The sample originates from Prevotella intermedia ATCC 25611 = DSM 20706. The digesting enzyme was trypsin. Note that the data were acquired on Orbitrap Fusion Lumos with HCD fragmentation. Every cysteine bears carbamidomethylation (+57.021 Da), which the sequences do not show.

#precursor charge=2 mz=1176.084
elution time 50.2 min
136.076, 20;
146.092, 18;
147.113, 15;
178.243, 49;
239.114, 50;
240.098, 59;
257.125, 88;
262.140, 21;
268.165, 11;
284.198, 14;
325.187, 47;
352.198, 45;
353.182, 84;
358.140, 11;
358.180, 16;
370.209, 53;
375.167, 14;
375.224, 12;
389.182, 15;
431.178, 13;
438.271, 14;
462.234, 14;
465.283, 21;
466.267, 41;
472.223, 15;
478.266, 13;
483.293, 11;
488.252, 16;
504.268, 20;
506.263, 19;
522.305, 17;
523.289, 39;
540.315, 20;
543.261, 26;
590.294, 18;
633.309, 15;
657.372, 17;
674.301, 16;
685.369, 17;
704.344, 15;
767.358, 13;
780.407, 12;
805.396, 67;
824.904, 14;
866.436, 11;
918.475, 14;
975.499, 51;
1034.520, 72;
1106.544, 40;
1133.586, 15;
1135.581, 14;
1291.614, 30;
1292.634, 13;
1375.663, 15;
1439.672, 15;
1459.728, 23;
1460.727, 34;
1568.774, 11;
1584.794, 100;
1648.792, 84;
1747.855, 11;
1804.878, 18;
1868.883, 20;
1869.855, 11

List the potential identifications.
QQILGYPLM(ox)NAMGITAEEIDK
Reliability: very strong

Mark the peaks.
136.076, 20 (Y immonium);
146.092, 18 (none);
147.113, 15 (y1);
178.243, 49 (none);
239.114, 50 (b2-H2O);
240.098, 59 (b2-NH3);
257.125, 88 (b2);
262.140, 21 (y2);
268.165, 11 (none);
284.198, 14 (int. ILG);
325.187, 47 (none);
352.198, 45 (b3-H2O);
353.182, 84 (b3-NH3);
358.140, 11 (none);
358.180, 16 (int. PLM(ox));
370.209, 53 (b3);
375.167, 14 (int. LM(ox)N);
375.224, 12 (y3);
389.182, 15 (none);
431.178, 13 (int. TAEE);
438.271, 14 (none);
462.234, 14 (none);
465.283, 21 (b4-H2O);
466.267, 41 (b4-NH3);
472.223, 15 (int. PLM(ox)N);
478.266, 13 (none);
483.293, 11 (b4);
488.252, 16 (none);
504.268, 20 (y4);
506.263, 19 (none);
522.305, 17 (b5-H2O);
523.289, 39 (b5-NH3);
540.315, 20 (b5);
543.261, 26 (int. PLM(ox)NA);
590.294, 18 (none);
633.309, 15 (y5);
657.372, 17 (none);
674.301, 16 (int. PLM(ox)NAM);
685.369, 17 (b6-H2O);
704.344, 15 (y6);
767.358, 13 (none);
780.407, 12 (none);
805.396, 67 (y7);
824.904, 14 (y15^2+);
866.436, 11 (none);
918.475, 14 (y8);
975.499, 51 (y9);
1034.520, 72 (none);
1106.544, 40 (y10);
1133.586, 15 (none);
1135.581, 14 (none);
1291.614, 30 (y12);
1292.634, 13 (none);
1375.663, 15 (none);
1439.672, 15 (none);
1459.728, 23 (none);
1460.727, 34 (none);
1568.774, 11 (none);
1584.794, 100 (y15-CH4SO);
1648.792, 84 (y15);
1747.855, 11 (y16-CH4SO);
1804.878, 18 (y17-CH4SO);
1868.883, 20 (y17);
1869.855, 11 (none)

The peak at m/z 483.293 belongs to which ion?
The peak at m/z 483.293 is assigned to b4, which represents the first 4 residues (QQIL), charge 1+.

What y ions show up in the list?
y1, y2, y3, y4, y5, y6, y7, y8, y9, y10, y12, y15 and y17.

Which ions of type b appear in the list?
b2, b3, b4 and b5.

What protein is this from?
Uncharacterized protein (CUB97_03205, A0A2G9IE17), residues 183 to 203 (other genes whose proteins hold it: 11).